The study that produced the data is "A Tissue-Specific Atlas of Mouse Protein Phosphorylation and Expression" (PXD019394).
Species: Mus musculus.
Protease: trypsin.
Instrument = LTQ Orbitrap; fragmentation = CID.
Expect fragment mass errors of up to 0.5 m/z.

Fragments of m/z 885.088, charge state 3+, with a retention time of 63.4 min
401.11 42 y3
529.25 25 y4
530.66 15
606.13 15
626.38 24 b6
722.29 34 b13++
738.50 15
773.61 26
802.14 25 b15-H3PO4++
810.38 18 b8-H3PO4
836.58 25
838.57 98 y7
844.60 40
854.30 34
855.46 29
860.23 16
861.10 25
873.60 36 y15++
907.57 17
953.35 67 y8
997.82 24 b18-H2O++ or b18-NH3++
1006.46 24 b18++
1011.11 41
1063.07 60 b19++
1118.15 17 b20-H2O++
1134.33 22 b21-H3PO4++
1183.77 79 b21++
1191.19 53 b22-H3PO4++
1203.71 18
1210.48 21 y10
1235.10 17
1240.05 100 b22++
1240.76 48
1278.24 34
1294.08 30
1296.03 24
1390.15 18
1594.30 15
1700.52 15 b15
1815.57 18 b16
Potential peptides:
* LLQAAEDS[+79.9663]DGSEFQEDPVLQLLR	0.55
* LLQAAEDSDGS[+79.9663]EFQEDPVLQLLR	0.35
Species: Mus musculus